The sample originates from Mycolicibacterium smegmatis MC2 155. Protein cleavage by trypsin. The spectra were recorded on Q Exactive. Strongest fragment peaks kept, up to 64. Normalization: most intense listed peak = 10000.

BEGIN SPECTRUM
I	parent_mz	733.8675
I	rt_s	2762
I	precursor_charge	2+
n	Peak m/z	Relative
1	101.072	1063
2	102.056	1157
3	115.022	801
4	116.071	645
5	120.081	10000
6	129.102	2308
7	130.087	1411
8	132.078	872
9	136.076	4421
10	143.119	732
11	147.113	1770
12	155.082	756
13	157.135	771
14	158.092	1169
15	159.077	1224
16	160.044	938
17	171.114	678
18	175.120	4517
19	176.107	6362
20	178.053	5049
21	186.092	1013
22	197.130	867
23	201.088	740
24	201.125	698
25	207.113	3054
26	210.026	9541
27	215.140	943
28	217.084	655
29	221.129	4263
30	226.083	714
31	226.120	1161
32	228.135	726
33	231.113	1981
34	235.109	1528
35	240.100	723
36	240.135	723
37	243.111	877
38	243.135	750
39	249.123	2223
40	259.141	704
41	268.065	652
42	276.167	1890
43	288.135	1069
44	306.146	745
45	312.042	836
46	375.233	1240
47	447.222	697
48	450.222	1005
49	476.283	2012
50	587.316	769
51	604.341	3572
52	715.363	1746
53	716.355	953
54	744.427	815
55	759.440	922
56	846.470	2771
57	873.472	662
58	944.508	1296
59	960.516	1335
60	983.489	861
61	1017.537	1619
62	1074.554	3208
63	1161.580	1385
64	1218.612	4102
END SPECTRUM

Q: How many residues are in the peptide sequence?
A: 14 amino acid residues.

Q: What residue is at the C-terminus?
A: R, arginine.

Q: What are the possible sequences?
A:
* FTGSGGNLEQTVTR: firm

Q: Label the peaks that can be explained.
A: 120.081 -> F immonium, 175.120 -> y1, 221.129 -> a2, 1218.612 -> y12, 604.341 -> y5, 1074.554 -> y10, 846.470 -> y7, 249.123 -> b2, 476.283 -> y4, 231.113 -> b2-H2O, 276.167 -> y2, 1017.537 -> y9, 1161.580 -> y11, 960.516 -> y8, 375.233 -> y3, 159.077 -> int TG, 158.092 -> y1-NH3, 102.056 -> E immonium, 288.135 -> b3-H2O, 101.072 -> Q immonium, 716.355 -> y6-NH3, 215.140 -> int LE-CO, 587.316 -> y5-NH3, 243.135 -> int LE, 306.146 -> b3, 228.135 -> int NL, 259.141 -> y2-NH3, 201.125 -> int TV